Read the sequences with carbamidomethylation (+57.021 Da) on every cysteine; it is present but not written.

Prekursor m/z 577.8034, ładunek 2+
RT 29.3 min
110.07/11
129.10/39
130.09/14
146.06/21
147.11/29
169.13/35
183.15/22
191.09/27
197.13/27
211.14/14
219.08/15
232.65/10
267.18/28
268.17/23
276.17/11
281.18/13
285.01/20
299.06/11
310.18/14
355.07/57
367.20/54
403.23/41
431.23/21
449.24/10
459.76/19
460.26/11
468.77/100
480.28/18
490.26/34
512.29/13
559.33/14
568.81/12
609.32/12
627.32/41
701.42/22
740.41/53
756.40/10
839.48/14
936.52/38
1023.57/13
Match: MSPVLHTQNK
Probability correct: 0.99
Elemental formula: C49H83N15O15S | Calculated monoisotopic mass: 1153.5914 Da | Precursor error: +0.8 ppm | Matched intensity: 56% | Bonds covered: 7 of 9 | Source protein: Nuclear pore membrane glycoprotein 210 (NUP210, Q8TEM1) | Organism: Homo sapiens | Order not shown by the fragments: T7-N9
Peak annotations: imm(H) (110.07), y1-H2O+ (129.10), y1-NH3+ (130.09), y1+ (147.11), int(PV-CO) (169.13), a2+ (191.09), int(PV) (197.13), b2+ (219.08), y8-H2O++ (459.76), y8-NH3++ (460.26), y8++ (468.77), y4+ (490.26), y9++ (512.29), prec-H2O++ (568.81), y5-H2O+ (609.32), y5+ (627.32), y6+ (740.41), y7+ (839.48), y8+ (936.52), y9+ (1023.57)

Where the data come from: Source organism: Homo sapiens. Precursors were fragmented using HCD.